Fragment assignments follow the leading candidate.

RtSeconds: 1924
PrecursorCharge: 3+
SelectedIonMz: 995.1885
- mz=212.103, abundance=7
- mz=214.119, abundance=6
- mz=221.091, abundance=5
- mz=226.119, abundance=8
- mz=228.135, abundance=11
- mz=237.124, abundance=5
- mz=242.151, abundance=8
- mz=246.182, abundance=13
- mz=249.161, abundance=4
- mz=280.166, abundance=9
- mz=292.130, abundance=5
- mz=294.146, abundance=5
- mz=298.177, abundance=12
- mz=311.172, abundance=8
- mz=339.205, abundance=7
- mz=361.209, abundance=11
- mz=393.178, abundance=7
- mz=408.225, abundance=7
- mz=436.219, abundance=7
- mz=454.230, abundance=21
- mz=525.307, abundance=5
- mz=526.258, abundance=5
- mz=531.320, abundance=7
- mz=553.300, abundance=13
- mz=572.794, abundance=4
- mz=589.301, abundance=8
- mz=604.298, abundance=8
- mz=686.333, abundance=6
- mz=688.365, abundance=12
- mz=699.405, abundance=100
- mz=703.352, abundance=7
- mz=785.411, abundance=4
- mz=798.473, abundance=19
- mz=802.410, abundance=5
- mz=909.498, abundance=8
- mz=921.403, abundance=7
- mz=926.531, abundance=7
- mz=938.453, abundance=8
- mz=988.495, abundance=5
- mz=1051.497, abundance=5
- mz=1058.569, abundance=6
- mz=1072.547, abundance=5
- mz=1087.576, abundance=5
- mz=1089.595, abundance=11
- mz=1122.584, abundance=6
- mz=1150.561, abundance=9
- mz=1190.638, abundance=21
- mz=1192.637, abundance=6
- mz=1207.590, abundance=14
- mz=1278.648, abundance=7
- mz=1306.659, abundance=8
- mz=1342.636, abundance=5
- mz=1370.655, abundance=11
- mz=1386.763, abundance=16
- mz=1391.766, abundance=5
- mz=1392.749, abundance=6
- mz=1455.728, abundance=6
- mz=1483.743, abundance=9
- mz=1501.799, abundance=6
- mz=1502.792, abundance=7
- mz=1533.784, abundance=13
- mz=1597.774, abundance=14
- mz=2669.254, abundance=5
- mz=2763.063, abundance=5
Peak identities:
ion	m/z
internal NP	212.103
internal NV	214.119
internal GY	221.091
internal PAG	226.119
internal IN	228.135
b2	242.151
y2	246.182
internal PVT-18	280.166
internal YQ	292.130
internal PVT	298.177
internal NPV	311.172
internal PAGI	339.205
y3	361.209
internal TYQ	393.178
internal PAGID	454.230
b9^2	526.258
y5	531.320
internal PAGIDV	553.300
internal PVTYQ	589.301
b11^2	604.298
b6-17	686.333
internal PVTYQV	688.365
y7	699.405
b6	703.352
y8	798.473
y9-17	909.498
y9	926.531
b9	1051.497
y10	1089.595
b10	1150.561
y11	1190.638
b11	1207.590
b12-64	1306.659
b12	1370.655
y13	1386.763
b13	1483.743
b14-64	1533.784
b14	1597.774
First choice: IQGRTM[+15.9949]SFNVGYINPVTYQVPAGIDVK [confident, 99%]
Modified residues: oxidation on M6
Chemical formula: C134H211N35O40S
Backbone bonds with an ion: 16 of 26
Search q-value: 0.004
Organism: Nitrospira moscoviensis
Observed mass: 2982.544 Da
Peptide ends: one end was not made by the enzyme
Order not shown by the fragments: I1-Q2, G3-M6, S7-N9, P15-V16, P21-A22, G23-I24, V26-K27

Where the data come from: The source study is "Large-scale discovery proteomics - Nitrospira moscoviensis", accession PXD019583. The material is from Nitrospira moscoviensis. Conditions of this sample: strain: M-1; genome: NZ_CP011801.1; material: cells; medium: NOB mineral salts medium with nitrite; setting: membrane bioreactor, steady state; extract: membrane protein fraction (DDM solubilised). The peptides result from digestion with trypsin. MS used: Q Exactive.